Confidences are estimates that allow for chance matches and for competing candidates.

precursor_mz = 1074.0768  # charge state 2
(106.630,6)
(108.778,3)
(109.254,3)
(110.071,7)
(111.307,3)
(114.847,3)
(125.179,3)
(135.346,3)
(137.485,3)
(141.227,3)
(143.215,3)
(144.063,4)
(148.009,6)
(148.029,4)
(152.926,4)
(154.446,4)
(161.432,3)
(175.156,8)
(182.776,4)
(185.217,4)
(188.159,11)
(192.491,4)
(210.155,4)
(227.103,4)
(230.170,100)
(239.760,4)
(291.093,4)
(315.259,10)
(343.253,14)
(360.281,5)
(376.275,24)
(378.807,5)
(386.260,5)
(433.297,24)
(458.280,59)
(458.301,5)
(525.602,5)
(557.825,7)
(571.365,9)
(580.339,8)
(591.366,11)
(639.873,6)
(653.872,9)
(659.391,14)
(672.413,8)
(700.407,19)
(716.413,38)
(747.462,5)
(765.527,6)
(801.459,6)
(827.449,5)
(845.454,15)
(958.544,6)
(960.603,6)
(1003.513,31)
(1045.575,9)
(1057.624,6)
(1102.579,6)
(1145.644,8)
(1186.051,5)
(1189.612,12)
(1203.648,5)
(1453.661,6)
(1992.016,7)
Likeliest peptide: [+229.1629]-LDIETSDVSLEGPEGK[+229.1629]
Estimated probability: 0.99
Monoisotopic mass: 2146.1411 Da | Precursor error: -1.0 ppm | Matched intensity: 65% | Bond coverage: 13 of 15 | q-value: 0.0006 | Observed mass: 2146.139 Da | Order not shown by the fragments: S6-D7, P13-E14
Identified fragments:
376.28 y1
433.30 y2
659.39 y4
716.41 y5
845.45 y6
958.54 y7
1045.58 y8
343.25 b1
458.28 b2
571.37 b3
700.41 b4
801.46 b5
1003.51 b7
1102.58 b8
1189.61 b9
827.45 y6-H2O
315.26 a1
672.41 a4
227.10 PE internal
230.17 tag ion

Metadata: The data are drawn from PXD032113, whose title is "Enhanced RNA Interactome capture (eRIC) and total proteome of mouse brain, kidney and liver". The sample derives from Mus musculus. Conditions of this sample: strain: C57BL/6J; genotype: wild type. Digested with trypsin. Acquired on Orbitrap Fusion Lumos.